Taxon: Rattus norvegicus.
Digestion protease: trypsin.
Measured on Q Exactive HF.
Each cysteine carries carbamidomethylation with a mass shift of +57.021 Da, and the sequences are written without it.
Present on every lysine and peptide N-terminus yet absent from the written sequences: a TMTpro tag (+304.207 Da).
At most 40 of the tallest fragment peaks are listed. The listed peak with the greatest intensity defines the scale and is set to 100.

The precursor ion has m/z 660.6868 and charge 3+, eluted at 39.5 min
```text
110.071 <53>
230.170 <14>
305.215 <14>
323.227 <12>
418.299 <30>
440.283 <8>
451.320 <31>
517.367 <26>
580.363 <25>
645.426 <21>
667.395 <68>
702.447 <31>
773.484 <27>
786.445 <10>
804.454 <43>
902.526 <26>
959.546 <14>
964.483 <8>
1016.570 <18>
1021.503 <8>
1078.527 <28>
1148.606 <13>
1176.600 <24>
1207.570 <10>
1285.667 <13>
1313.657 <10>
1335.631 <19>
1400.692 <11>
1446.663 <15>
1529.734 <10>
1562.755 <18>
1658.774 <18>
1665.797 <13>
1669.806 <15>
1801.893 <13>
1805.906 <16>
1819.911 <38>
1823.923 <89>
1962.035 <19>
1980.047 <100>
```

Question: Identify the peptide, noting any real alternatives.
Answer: LVQGAEGGCHSEK
Estimated confidence: 99%

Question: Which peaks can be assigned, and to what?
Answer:
110.07,immonium H
305.22,intact tag
418.30,b1
451.32,y1
517.37,b2
580.36,y2
645.43,b3
667.40,y3
702.45,b4
773.48,b5
786.45,y4-H2O
804.45,y4
902.53,b6
959.55,b7
964.48,y5
1016.57,b8
1021.50,y6
1078.53,y7
1148.61,a9
1176.60,b9
1207.57,y8
1285.67,a10
1313.66,b10
1335.63,y10
1400.69,b11
1446.66,y11-NH3
1529.73,b12
1562.76,y12
1980.05,precursor

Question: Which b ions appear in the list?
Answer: b1, b2, b3, b4, b5, b6, b7, b8, b9, b10, b11 and b12.

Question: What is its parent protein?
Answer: HID1 domain containing (Hid1, D4A0C3), residues 77 to 89; it is shared, with other genes numbering 1.

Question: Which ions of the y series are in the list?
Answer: y1, y2, y3, y4, y5, y6, y7, y8, y10 and y12.